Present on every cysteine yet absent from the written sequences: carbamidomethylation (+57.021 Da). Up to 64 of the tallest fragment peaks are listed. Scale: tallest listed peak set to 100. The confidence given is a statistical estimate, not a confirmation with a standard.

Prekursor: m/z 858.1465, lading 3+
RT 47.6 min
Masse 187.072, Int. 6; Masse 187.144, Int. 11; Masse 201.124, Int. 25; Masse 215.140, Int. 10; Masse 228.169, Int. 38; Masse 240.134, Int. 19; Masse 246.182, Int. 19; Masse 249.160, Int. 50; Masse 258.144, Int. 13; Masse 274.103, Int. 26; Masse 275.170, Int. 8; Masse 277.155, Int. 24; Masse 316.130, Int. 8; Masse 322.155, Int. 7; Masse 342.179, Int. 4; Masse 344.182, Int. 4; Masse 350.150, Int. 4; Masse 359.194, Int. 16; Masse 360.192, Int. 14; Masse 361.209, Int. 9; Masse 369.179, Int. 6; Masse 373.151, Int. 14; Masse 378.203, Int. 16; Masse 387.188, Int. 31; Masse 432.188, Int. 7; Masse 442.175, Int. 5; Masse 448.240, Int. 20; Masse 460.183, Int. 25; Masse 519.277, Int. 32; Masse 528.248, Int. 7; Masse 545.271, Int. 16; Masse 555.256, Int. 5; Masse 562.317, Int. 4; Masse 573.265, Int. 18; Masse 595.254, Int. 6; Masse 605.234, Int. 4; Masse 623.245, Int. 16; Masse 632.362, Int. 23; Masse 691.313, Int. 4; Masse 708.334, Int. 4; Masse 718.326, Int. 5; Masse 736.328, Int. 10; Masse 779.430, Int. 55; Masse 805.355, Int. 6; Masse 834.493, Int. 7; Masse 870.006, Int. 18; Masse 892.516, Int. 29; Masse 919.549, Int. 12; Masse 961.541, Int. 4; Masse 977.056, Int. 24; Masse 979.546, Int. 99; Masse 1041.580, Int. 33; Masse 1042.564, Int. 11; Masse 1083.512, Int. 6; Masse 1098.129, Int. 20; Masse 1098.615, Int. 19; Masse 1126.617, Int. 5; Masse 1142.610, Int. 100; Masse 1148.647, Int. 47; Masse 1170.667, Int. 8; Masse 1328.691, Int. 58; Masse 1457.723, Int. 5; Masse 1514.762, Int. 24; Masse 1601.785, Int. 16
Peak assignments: 249.16 a2, 258.14 y2-17, 275.17 y2, 277.16 b2, 344.18 internal TLE, 360.19 b3-18, 378.20 b3, 562.32 y5, 834.49 y15^2, 870.01 y16^2, 919.55 y17^2, 977.06 y18^2, 1041.58 y19^2, 1098.13 y20^2, 1148.65 y21^2, 1170.67 y11
Putative peptide: YLTLEDVAELVRPSPLTLSTVQK - 0.90
Elemental formula: C116H194N28O37; Share of listed intensity explained: 25%; Bonds covered: 10 of 22; Protein match: Tripeptidyl-peptidase 1 (TPP1, F6TJX5); Residues: 100-122; Order not fixed by the main ion series: Y1-L2, E9-R12, P13-L18, S19-V21, Q22-K23
Probably mixed in: ISGEWYSIFLASDVK, charge 2, m/z 857.94; its peaks: 201.12 b2, 246.18 y2, 361.21 y3, 387.19 b4, 448.24 y4, 519.28 y5, 573.27 b5, 632.36 y6, 736.33 b6, 779.43 y7, 892.52 y8, 979.55 y9, 1083.51 b9, 1142.61 y10, 1328.69 y11, 1514.76 y13, 1601.79 y14

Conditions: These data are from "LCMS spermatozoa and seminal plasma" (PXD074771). The sample material stems from Equus caballus. The sample: material: seminal plasma. Peptides were produced with trypsin as the protease. Which instrument and fragmentation? Q Exactive HF and HCD.